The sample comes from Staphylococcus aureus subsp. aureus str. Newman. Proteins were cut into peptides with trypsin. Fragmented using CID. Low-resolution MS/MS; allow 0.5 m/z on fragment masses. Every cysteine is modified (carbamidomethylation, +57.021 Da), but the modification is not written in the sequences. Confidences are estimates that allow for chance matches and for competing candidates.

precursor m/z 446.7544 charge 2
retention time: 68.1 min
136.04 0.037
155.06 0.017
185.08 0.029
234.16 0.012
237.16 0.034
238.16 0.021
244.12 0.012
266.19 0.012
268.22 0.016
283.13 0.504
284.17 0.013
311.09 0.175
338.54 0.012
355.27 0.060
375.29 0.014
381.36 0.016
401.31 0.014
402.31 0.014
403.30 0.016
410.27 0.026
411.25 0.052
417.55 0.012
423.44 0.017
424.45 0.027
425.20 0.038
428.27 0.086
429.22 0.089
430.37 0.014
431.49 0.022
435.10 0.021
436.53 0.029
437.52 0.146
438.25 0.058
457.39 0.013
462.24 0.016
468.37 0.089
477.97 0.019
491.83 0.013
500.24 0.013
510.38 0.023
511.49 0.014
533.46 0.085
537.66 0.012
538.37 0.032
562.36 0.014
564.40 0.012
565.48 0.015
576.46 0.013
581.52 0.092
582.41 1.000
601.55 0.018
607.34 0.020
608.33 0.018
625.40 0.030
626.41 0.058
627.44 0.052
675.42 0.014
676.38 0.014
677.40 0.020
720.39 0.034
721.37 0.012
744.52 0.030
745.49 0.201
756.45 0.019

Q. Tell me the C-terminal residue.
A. That is lysine (K).

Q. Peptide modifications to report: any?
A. Yes, list a heavy SILAC label on K7.

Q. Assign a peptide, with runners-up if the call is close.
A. FYNLSIK[Label:13C(6)15N(2)], probability 99%

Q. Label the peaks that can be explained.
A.
immonium Y: 136.04
a2: 283.13
b2: 311.09
y3: 355.27
b3: 425.20
prec-H2O++: 437.52
y4: 468.37
a4: 510.38
b4: 538.37
y5: 582.41
b5-H2O: 607.34
b5: 625.40
b6-H2O: 720.39
y6: 745.49

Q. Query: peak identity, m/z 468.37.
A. Identity of m/z 468.37: y4 - the last 4 residues (LSIK), charge 1+.

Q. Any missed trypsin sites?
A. Zero.